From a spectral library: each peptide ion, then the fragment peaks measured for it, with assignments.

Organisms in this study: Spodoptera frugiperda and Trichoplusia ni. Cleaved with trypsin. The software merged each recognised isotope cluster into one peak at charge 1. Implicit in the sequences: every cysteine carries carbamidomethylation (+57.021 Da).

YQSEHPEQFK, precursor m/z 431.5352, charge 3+
110.072: 37 <immonium H>
119.049: 10
120.081: 13 <immonium F>
129.102: 16 <y_1-H2O+>
130.086: 11 <y_1-NH3+>
136.076: 100 <immonium Y>
147.044: 16
147.113: 12 <y_1+>
155.081: 2
156.076: 1
157.097: 2
157.134: 1
171.076: 2
175.119: 2
181.062: 2
181.097: 13
183.055: 1
189.087: 2
198.087: 2
199.108: 3 <internal-PE-CO>
202.086: 1
221.103: 3
227.102: 5 <internal-PE>
228.114: 1
234.145: 1
235.119: 2 <internal-HP>
249.098: 3 <internal-EH-H2O>
258.077: 2
258.145: 2
267.109: 3 <internal-EH>
275.103: 2 <b_2-NH3+>
292.130: 3 <b_2+>
294.181: 6 <y_2+>
318.119: 1
327.130: 1
331.198: 1
336.130: 4 <internal-SEH-H2O>
346.150: 2
354.140: 4 <internal-SEH>
355.161: 13 <internal-PEQ>
404.229: 3 <y_3-H2O+>
405.214: 5 <y_3-NH3+>
414.236: 1
422.240: 3 <y_3+>
436.193: 1
437.178: 8
464.187: 2
465.173: 8
474.234: 2
502.229: 3 <internal-PEQF>
520.233: 2
533.273: 2 <y_4-H2O+>
551.284: 4 <y_4+>
648.335: 30 <y_5+>
679.389: 2
691.268: 3
708.294: 4
763.309: 4
767.383: 3 <y_6-H2O+>
785.394: 9 <y_6+>
818.340: 2
819.326: 4
1001.470: 2 <y_8+>
1112.503: 6 <y_9-NH3+>
Confidence: 99%

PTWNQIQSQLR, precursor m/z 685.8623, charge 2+
110.072: 32
120.081: 100
129.102: 22
130.087: 9
136.076: 27
141.066: 8
141.102: 13
147.113: 16
158.093: 9 <y_1-NH3+>
159.092: 32 <immonium W>
169.061: 9
169.097: 12
171.113: 18 <a_2+>
173.129: 12
175.119: 35 <y_1+>
181.097: 8 <b_2-H2O+>
183.055: 8
183.149: 9
185.128: 7
186.087: 27
199.108: 13 <b_2+>
201.124: 10
211.144: 7
212.103: 14
213.087: 5
217.137: 5
219.080: 6
226.119: 5
233.165: 75
235.107: 5
243.110: 7
245.096: 8
249.160: 6
257.124: 11
261.159: 21
283.140: 11
311.138: 6
341.182: 6
358.210: 14
376.186: 30
390.210: 7
468.294: 16
503.295: 10 <y_4+>
526.262: 12
532.291: 11
582.338: 16
631.353: 18 <y_5+>
646.337: 7
711.377: 10
744.436: 19 <y_6+>
766.347: 8
798.411: 15
799.455: 14
862.407: 10
872.497: 13 <y_7+>
929.439: 27
969.514: 6 <y_8-NH3+>
986.539: 24 <y_8+>
1000.442: 9
1044.478: 58
1097.501: 23
1108.473: 13
1172.618: 19 <y_9+>
1273.666: 6 <y_10+>
Confidence: 99%